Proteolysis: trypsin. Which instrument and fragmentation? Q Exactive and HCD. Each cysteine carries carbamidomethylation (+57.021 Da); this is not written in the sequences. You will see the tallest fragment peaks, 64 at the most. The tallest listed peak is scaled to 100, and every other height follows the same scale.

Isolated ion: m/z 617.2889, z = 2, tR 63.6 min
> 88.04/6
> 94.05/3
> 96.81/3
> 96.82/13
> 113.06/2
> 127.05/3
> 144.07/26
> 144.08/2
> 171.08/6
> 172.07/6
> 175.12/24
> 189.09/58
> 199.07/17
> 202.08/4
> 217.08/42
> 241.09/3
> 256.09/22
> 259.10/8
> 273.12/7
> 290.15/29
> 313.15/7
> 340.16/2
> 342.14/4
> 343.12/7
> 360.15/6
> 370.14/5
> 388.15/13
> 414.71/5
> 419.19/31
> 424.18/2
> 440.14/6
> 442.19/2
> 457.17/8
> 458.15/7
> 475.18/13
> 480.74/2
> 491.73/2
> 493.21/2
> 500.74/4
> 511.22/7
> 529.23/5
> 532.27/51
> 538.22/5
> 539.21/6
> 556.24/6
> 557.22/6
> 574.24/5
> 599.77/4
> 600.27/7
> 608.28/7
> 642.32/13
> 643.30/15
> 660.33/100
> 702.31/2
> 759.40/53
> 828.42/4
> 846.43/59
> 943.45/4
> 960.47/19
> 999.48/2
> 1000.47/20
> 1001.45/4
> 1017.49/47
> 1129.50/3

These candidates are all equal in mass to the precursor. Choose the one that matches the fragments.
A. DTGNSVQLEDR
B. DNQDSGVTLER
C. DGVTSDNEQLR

Best fit: A

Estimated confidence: very strong, 99%
Ions assigned:
175.12	y1
290.15	y2
419.19	y3
532.27	y4
660.33	y5
759.40	y6
846.43	y7
960.47	y8
480.74	y8^2+
1017.49	y9
217.08	b2
388.15	b4
475.18	b5
574.24	b6
702.31	b7
273.12	y2-17
642.32	y5-18
643.30	y5-17
828.42	y7-18
414.71	y7-18^2+
943.45	y8-17
999.48	y9-18
1000.47	y9-17
199.07	b2-18
256.09	b3-18
370.14	b4-18
457.17	b5-18
458.15	b5-17
556.24	b6-18
557.22	b6-17
88.04	a1
189.09	a2
360.15	a4
608.28	prec-18^2+
144.08	internal GN-28
172.07	internal GN
202.08	internal NS
241.09	internal GNS-18
259.10	internal GNS